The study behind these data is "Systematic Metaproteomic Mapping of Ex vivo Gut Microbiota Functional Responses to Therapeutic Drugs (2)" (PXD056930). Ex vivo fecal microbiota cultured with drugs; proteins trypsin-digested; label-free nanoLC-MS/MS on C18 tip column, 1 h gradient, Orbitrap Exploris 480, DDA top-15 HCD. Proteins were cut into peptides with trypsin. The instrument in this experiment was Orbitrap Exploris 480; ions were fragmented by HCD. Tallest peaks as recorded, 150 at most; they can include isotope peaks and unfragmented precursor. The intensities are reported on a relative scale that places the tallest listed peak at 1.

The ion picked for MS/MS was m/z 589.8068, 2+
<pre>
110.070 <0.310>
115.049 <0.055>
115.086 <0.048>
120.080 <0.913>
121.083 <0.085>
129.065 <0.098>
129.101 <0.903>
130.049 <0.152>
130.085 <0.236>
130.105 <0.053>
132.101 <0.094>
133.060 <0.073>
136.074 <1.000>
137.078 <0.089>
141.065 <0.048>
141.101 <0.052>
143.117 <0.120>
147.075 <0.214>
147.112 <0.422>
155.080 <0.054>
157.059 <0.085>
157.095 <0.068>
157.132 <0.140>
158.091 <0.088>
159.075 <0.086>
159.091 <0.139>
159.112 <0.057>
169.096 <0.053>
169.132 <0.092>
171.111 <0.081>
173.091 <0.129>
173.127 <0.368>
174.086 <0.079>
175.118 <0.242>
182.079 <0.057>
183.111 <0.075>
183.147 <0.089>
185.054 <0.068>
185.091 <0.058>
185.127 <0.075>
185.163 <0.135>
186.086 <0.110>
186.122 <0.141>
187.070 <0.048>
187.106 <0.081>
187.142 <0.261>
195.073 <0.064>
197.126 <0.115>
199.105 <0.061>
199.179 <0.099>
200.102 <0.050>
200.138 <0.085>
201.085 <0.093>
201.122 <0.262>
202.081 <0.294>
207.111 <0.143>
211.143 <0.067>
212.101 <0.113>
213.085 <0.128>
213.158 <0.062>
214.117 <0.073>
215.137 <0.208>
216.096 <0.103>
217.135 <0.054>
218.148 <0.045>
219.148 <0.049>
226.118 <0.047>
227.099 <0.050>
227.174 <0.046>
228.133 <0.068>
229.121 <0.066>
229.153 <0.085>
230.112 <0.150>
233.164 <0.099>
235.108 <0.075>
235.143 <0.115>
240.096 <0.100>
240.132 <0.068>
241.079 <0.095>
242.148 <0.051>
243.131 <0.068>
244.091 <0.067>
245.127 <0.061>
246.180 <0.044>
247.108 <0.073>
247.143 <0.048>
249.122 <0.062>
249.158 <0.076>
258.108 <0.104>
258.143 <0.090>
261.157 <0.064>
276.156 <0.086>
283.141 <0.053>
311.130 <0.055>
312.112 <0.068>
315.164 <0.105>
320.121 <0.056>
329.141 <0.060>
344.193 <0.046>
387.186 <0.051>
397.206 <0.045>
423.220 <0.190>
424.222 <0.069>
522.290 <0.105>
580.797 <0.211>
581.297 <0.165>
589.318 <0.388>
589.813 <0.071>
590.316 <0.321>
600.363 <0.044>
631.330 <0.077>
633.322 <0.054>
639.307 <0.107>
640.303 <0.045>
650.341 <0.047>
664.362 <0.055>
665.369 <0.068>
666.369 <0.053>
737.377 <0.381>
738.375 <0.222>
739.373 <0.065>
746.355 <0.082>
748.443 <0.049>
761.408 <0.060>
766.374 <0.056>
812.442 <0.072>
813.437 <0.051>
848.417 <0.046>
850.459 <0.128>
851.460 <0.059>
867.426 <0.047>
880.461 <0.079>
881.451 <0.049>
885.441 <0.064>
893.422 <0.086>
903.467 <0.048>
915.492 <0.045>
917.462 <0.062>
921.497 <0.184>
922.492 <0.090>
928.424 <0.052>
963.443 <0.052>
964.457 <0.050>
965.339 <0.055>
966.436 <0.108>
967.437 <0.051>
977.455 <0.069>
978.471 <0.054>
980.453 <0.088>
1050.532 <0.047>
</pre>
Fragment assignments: 120.080 is F immonium | 121.083 is F immonium isotope | 129.101 is y1-18 | 130.085 is y1-17 | 130.105 is y1-18 isotope | 147.112 is y1 | 230.112 is a2 | 240.096 is b2-18 | 241.079 is b2-17 | 258.108 is b2 | 258.143 is y2-18 | 276.156 is y2 | 311.130 is b3-18 | 315.164 is int. SQV | 329.141 is b3 | 423.220 is y3 | 424.222 is y3 isotope | 522.290 is y4 | 580.797 is prec-18^2+ | 581.297 is prec-18^2+ isotope | 633.322 is y5-17 | 639.307 is b6-18 | 650.341 is y5 | 737.377 is y6 | 738.375 is y6 isotope | 739.373 is y6 2nd isotope | 850.459 is y7 | 851.460 is y7 isotope | 885.441 is b8-18 | 921.497 is y8 | 922.492 is y8 isotope | 1050.532 is y9
Possible sequences:
- QEALSQVFEK, 99%
Modifications: none; Calculated monoisotopic mass: 1177.5979 Da; Explained intensity: 33%; Neutral mass: 1177.599 Da